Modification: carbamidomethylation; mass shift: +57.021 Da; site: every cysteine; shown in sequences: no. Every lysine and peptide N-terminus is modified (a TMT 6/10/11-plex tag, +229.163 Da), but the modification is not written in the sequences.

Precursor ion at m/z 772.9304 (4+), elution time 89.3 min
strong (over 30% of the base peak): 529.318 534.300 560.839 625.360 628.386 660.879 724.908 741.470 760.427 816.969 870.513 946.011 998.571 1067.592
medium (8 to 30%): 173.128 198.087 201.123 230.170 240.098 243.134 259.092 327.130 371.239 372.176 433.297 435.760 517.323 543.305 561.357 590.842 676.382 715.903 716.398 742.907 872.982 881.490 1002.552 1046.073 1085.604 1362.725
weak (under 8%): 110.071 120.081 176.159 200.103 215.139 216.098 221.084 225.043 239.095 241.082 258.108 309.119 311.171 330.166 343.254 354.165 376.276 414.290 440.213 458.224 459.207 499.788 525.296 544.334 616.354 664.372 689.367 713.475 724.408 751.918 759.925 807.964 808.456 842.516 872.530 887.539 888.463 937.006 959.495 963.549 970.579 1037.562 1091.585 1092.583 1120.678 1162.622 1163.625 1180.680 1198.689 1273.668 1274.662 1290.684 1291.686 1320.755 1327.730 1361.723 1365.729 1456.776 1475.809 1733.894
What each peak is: y_1 376.28, y_2 433.30, y_3 561.36, y_4 676.38, y_5(2+) 517.32, y_6 1120.68, y_6(2+) 560.84, y_7(2+) 625.36, y_8 1320.76, y_8(2+) 660.88, y_9(2+) 724.91, y_10(2+) 760.43, y_11(2+) 816.97, y_12(2+) 881.49, y_13(2+) 946.01, y_14(2+) 1002.55, y_15(2+) 1046.07, b_1 343.25, b_2 414.29, b_3 529.32, b_4 628.39, b_5 741.47, b_6 870.51, b_7 998.57, b_8 1085.60, b_9 1198.69, b_10 1327.73, b_11 1456.78, y_3-NH3 544.33, y_7-H2O(2+) 616.35, y_9-H2O(2+) 715.90, y_9-NH3(2+) 716.40, y_10-NH3(2+) 751.92, y_11-H2O(2+) 807.96, y_11-NH3(2+) 808.46, y_12-NH3(2+) 872.98, y_13-H2O(2+) 937.01, y_15-NH3(2+) 1037.56, b_8-H2O 1067.59, b_9-H2O 1180.68, a_5 713.48, a_6 842.52, a_7 970.58, internal SL-CO 173.13, internal QS-H2O 198.09, internal AQ 200.10, internal SL 201.12, internal LE-CO 215.14, internal QS 216.10, internal EQ-H2O 240.10, internal EE-H2O 241.08, internal LE 243.13, internal EQ 258.11, internal EE 259.09, internal SLE 330.17, internal LEE-H2O 354.17, internal LEE 372.18, internal LEQS 458.22, internal SLEE 459.21, internal ESKD 689.37, cleaved tag 230.17
Proposed sequence: LADVLEQSLEELAQAESKDQGK
Probability correct: 0.99
Monoisotopic mass: 3087.6908 Da | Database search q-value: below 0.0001 | Taxon: Mus musculus | Residues whose order the peaks leave open: none

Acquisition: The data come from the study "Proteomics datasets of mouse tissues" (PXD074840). The specimen is from Mus musculus. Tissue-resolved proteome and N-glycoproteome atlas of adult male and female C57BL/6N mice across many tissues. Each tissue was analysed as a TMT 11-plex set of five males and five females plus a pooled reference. Experimental condition: strain: C57BL/6N; sex: male and female mixed in TMT set. The digesting enzyme was trypsin. Fragmentation: HCD; instrument: Orbitrap Exploris 240.